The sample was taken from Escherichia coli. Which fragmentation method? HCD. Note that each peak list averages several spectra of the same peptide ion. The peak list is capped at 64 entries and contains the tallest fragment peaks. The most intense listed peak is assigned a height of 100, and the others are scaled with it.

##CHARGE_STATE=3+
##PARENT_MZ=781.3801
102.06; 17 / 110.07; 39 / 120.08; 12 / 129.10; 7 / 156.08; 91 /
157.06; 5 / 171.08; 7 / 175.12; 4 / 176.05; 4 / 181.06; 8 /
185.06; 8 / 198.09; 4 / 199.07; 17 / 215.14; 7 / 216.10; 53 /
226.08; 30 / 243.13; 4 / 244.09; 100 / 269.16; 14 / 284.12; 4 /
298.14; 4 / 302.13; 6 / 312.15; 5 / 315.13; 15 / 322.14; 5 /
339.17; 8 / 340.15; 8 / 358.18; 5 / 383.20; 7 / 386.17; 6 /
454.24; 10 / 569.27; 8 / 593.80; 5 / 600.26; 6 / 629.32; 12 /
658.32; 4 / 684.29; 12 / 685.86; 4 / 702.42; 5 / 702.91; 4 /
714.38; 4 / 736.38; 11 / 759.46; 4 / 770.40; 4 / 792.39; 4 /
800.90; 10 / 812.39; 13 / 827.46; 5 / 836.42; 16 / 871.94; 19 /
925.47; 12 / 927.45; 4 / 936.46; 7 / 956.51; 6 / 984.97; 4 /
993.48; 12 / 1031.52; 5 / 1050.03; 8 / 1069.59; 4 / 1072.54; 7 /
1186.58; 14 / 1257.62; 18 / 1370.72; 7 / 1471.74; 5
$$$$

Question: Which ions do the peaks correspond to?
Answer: Imm-E at 102.06, Imm-H at 110.07, Imm-F at 120.08, y1 at 156.08, internal-TL at 215.14, a2 at 216.10, b2-18 at 226.08, internal-EL at 243.13, b2 at 244.09, y2 at 269.16, internal-AET-18 at 284.12, internal-AET at 302.13, internal-NEA at 315.13, b3-18 at 339.17, b3-17 at 340.15, internal-NEAA at 386.17, y4 at 454.24, y5 at 569.27, y10^2+ at 593.80, b5 at 600.26, y11^2+ at 629.32, y6 at 684.29, y12^2+ at 685.86, y13^2+ at 736.38, y14-17^2+ at 792.39, y14^2+ at 800.90, y7 at 812.39, y15^2+ at 836.42, y16^2+ at 871.94, y8 at 925.47, y17-18^2+ at 927.45, y17^2+ at 936.46, y18-17^2+ at 984.97, y18^2+ at 993.48, y19^2+ at 1050.03, y9 at 1072.54, y10 at 1186.58, y11 at 1257.62, y13 at 1471.74

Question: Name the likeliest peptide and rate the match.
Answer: NELNEAAETLANFLKDDANIH
Confidence: very high, 99%

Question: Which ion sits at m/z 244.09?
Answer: You are looking at b2 at m/z 244.09, which corresponds to the first 2 residues (NE), charge 1+.